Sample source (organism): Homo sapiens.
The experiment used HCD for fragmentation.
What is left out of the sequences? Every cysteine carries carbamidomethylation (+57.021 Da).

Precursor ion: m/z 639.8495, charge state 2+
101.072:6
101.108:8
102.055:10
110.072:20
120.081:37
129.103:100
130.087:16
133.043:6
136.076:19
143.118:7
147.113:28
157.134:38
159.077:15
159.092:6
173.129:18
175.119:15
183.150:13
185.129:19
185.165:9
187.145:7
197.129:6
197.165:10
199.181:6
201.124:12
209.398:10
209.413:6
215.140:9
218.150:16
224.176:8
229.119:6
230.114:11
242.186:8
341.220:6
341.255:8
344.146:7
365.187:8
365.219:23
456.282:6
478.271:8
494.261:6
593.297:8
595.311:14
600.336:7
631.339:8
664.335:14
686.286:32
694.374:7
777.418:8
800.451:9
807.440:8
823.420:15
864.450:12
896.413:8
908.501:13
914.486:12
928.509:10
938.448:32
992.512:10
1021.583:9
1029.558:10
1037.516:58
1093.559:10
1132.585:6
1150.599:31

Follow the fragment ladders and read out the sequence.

From precursor m/z 639.8495 and charge 2+, the neutral mass comes to 1277.684 Da.

y ions in order from the C-terminus, measured from water plus a proton (19.018):
y1 147.113: +128.095 = K
y2 218.150: +71.037 = A
y3 365.219: +147.069 = F
y4 494.261: +129.042 = E
y5 595.311: +101.050 = T
y6 694.374: +99.063 = V
y7 823.420: +129.046 = E
y8 938.448: +115.028 = a mass that would fit D
y9 1037.516: +99.068 = V
y10 1150.599: +113.083 = L/I
Last y ion to MH+: 128.09 = K

b ladder, starting at 1.007 for a proton, read from the N-terminus:
b2 242.186: +241.179 = a gap that could be K + L/I
b3 341.255: +99.069 = V
b4 456.282: +115.027 = a mass that would fit D
b 914.486: +458.204 = a gap (residues unknown)
b 1132.585: +218.099 = a gap that could be A + F
From the last b ion to the whole peptide (MH+, less water): 128.10 = K

What the steps support is KLV[115.027]EVTEFAK; they leave the rest open. Mass does not tell L from I, so L stands for either.

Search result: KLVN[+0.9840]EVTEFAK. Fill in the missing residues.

The gap of 115.027 is N[+0.9840], calculated 115.027.
Peptide mass: 1277.687 Da (calculated).

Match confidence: confident, 99%
Ions assigned: [(147.113, "y1"), (218.150, "y2"), (365.219, "y3"), (494.261, "y4"), (595.311, "y5"), (694.374, "y6"), (823.420, "y7"), (938.448, "y8"), (1037.516, "y9"), (1150.599, "y10"), (242.186, "b2"), (341.255, "b3"), (456.282, "b4"), (914.486, "b8"), (1132.585, "b10"), (129.103, "y1-H2O"), (130.087, "y1-NH3"), (201.124, "y2-NH3"), (224.176, "b2-H2O"), (101.108, "a1"), (631.339, "p-NH3++"), (344.146, "internal VN[+0.9840]E"), (102.055, "Imm-E"), (120.081, "Imm-F")]